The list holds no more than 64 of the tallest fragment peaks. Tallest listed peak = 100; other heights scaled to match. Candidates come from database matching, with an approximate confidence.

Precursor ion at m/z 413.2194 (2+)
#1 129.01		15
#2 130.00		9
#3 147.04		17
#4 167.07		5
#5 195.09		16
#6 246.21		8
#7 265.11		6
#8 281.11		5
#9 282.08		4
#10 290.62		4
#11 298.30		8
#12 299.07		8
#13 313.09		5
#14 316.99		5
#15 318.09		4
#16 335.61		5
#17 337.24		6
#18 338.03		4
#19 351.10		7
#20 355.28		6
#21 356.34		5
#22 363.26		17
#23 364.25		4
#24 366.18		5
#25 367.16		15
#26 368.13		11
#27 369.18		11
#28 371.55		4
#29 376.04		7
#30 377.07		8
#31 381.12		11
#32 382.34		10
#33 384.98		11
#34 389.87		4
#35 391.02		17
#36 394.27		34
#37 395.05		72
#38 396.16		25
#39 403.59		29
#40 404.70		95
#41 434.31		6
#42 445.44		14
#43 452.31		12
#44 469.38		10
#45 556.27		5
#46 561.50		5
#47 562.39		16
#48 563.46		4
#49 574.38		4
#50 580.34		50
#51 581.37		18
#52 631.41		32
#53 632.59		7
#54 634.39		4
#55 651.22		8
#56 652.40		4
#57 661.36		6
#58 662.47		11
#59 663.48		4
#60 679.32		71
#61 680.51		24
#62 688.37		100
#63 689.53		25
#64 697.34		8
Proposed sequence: (+57.02)-HGEAQVK
Certainty: low
Could also be: HGE(+57.02)AQVK, very low; H(+57.02)GEAQVK, very low
Protein match: Phosphoglycerate mutase 1 (Pgam1, Q9DBJ1)
Taxon: Mus musculus
Peaks accounted for, taking the likeliest candidate:
mz,ion
147.04,y1+
246.21,y2+
445.44,y4+
574.38,y5+
631.41,y6+
195.09,b1+
381.12,b3+
452.31,b4+
580.34,b5+
679.32,b6+
556.27,y5-H2O+
363.26,b3-H2O+
434.31,b4-H2O+
562.39,b5-H2O+
661.36,b6-H2O+
662.47,b6-NH3+
167.07,a1+
404.70,precursor-H2O++
364.25,b3-H2O+ isotope
563.46,b5-H2O+ isotope
581.37,b5+ isotope
632.59,y6+ isotope
663.48,b6-NH3+ isotope
680.51,b6+ isotope

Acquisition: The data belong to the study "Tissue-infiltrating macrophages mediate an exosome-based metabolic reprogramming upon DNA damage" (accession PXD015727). Taxonomy: Mus musculus. Experimental condition: run type: fraction series; material: bone marrow-derived macrophage conditioned medium; medium: serum-free medium; time: 24 hours culture; extract: SDS-PAGE gel slices, in-gel trypsin digest. The peptides come from proteins digested with trypsin. MS instrument: LTQ Orbitrap. MS2 resolution: low (0.5 m/z tolerance).